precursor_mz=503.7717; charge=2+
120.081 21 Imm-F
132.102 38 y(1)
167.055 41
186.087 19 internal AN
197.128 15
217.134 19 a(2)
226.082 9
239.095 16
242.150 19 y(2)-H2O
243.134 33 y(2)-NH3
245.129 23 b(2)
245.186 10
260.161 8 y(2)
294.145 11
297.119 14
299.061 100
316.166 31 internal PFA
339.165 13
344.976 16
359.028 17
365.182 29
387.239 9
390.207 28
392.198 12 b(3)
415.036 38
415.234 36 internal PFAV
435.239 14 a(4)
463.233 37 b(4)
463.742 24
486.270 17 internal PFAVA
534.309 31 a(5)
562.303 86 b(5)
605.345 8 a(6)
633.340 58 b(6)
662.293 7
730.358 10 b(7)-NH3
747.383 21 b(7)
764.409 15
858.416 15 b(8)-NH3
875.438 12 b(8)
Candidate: FPFAVANQL
Estimated probability: 0.98
Lower-ranked matches: none
Elemental formula: C49H71N11O12
Calculated monoisotopic mass: 1005.5284 Da
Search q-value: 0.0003
Protein's organism: Homo sapiens
Measured neutral mass: 1005.529 Da
Residues whose order the peaks leave open: F1-P2

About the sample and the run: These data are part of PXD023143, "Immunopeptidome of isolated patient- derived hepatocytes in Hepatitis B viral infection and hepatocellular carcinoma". Sampled organism(s): Homo sapiens. Experimental condition: extract: HLA-I bound peptides (immunoprecipitation). No protease digestion was performed before the peptides were measured. Instrument: Orbitrap Fusion Lumos; fragmentation: HCD.